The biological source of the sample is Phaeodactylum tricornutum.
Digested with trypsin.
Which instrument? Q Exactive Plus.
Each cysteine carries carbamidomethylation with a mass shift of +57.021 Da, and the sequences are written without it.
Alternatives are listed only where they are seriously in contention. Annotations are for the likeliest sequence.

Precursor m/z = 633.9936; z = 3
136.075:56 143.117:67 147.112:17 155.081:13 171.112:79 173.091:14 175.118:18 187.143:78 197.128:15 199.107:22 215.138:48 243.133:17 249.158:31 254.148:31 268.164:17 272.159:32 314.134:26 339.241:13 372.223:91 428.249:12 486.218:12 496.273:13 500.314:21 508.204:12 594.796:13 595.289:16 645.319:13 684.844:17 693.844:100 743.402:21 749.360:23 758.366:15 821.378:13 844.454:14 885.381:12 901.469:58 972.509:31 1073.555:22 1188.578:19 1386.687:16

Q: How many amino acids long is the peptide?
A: It has 19 residues.

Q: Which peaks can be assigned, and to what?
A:
- 143.117: a2
- 147.112: y1
- 155.081: internal-PG
- 171.112: b2
- 173.091: internal-AT
- 187.143: internal-TL-CO
- 197.128: internal-TL-H2O
- 199.107: internal-PT
- 215.138: internal-TL
- 243.133: internal-LE
- 254.148: b3-H2O
- 272.159: b3
- 314.134: internal-PTD
- 372.223: y4
- 486.218: internal-PTDTA
- 496.273: b5-H2O
- 500.314: y5
- 594.796: y12++
- 645.319: y13++
- 684.844: y14-H2O++
- 693.844: y14++
- 743.402: y7
- 749.360: y15-H2O++
- 758.366: y15++
- 844.454: y8
- 901.469: y9
- 972.509: y10
- 1073.555: y11
- 1188.578: y12
- 1386.687: y14

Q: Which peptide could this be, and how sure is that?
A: VATLEPTDTAGTNEKPGAK - confident

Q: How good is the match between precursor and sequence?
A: The error is +0.2 ppm relative to the theoretical m/z of 633.9935.

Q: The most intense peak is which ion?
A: m/z 693.844: y14++, the last 14 residues (PTDTAGTNEKPGAK), charge 2+.

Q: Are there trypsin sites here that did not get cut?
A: No.

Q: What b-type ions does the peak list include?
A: b2 and b3.